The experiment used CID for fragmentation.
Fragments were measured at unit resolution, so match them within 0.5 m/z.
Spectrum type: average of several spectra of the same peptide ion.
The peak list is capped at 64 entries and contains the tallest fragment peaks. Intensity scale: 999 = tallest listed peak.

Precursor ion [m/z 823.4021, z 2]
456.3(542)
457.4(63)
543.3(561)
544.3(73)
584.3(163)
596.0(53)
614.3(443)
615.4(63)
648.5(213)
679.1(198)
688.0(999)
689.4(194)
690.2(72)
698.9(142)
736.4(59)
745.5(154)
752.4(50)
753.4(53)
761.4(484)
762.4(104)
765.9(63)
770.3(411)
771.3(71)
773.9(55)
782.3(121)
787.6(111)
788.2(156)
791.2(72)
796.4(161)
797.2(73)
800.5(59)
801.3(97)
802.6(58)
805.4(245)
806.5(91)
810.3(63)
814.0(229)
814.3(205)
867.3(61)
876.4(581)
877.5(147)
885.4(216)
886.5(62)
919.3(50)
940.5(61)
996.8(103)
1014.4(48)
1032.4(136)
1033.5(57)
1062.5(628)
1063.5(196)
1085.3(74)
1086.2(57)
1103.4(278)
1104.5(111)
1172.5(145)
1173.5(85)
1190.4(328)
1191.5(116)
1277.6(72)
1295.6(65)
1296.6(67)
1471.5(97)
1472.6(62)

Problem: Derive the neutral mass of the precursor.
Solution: With 1.00728 as the proton mass, (m/z − 1.00728) × 2 = 1644.790 Da.

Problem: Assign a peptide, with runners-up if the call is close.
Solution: VGDPSQWDFASPALR
Match probability: 0.99

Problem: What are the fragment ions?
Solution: y4 = 456.3, y4 M+1 = 457.4, y5 = 543.3, y5 M+1 = 544.3, b6 = 584.3, y10 2+ = 596.0, y6 = 614.3, y6 M+1 = 615.4, y12 2+ = 688.0, y13 2+ = 745.5, b7-H2O = 752.4, b7-NH3 = 753.4, y7 = 761.4, y7 M+1 = 762.4, b7 = 770.3, b7 M+1 = 771.3, y14 2+ = 773.9, precursor-H2O 2+ = 814.3, b8-H2O = 867.3, y8 = 876.4, y8 M+1 = 877.5, b8 = 885.4, b8 M+1 = 886.5, b9-H2O = 1014.4, b9 = 1032.4, b9 M+1 = 1033.5, y9 = 1062.5, y9 M+1 = 1063.5, b10 = 1103.4, b10 M+1 = 1104.5, b11-H2O = 1172.5, b11 or y10 = 1190.4, y11 = 1277.6